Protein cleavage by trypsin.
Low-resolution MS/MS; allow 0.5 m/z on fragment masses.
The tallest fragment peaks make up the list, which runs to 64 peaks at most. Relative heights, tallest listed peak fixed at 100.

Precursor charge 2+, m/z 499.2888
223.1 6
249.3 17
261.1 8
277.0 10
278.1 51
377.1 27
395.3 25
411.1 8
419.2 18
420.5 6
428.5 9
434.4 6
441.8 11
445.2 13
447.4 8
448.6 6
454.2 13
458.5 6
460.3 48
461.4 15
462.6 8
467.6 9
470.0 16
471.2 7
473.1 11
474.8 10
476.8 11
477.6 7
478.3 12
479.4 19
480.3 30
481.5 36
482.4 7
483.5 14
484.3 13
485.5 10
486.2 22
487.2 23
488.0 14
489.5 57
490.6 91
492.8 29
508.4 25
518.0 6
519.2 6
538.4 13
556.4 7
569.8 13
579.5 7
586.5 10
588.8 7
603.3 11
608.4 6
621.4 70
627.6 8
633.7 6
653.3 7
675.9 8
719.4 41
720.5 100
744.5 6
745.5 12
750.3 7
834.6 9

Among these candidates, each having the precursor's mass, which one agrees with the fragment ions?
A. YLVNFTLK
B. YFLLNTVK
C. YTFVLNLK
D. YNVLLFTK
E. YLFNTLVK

Choice D, YNVLLFTK.

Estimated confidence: 0.99
Identified fragments:
  261.1 b2-NH3
  278.1 b2
  377.1 b3
  395.3 y3
  490.6 prec-H2O^2
  508.4 y4
  603.3 b5
  621.4 y5
  720.5 y6
  750.3 b6
  834.6 y7